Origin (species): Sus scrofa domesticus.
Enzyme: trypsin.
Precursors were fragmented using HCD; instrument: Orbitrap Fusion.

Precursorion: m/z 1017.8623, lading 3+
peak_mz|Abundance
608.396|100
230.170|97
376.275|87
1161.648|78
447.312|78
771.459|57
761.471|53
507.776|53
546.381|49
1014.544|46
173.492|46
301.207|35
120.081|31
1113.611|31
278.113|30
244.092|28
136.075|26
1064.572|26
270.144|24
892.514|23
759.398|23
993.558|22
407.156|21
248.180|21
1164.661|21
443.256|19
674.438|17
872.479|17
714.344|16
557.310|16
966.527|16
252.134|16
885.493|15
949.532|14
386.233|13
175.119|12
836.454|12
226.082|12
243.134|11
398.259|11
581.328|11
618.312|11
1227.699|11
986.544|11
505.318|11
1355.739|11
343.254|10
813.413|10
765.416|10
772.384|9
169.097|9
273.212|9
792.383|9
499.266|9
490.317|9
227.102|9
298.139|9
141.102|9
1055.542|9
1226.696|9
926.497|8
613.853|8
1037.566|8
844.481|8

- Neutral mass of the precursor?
  Neutral mass: 3050.565 Da; formula: (m/z − 1.00728) × 3.

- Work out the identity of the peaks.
  - 608.396: b4
- 230.170: intact tag
- 376.275: y1
- 1161.648: y9
- 447.312: y2
- 771.459: b5
- 761.471: y5
- 546.381: y3
- 1014.544: b7
- 301.207: b1
- 120.081: imm. F
- 1113.611: b8
- 278.113: internal YN
- 244.092: internal NE
- 136.075: imm. Y
- 270.144: internal TPA
- 892.514: y6
- 993.558: y7
- 407.156: internal YNE
- 674.438: y4
- 714.344: internal PPIYNE
- 252.134: internal TPA-H2O
- 885.493: b6
- 226.082: internal NE-H2O
- 243.134: internal LE
- 398.259: b2
- 581.328: y9 2+
- 1227.699: b9 isotope
- 986.544: a7
- 1355.739: b10
- 169.097: internal PA
- 273.212: a1
- 141.102: internal PA-CO
- 1226.696: b9

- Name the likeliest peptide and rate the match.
  #1 [TMT6plex]-APPIYNEVLEFDDGTPATMSQVAK[TMT6plex], 99%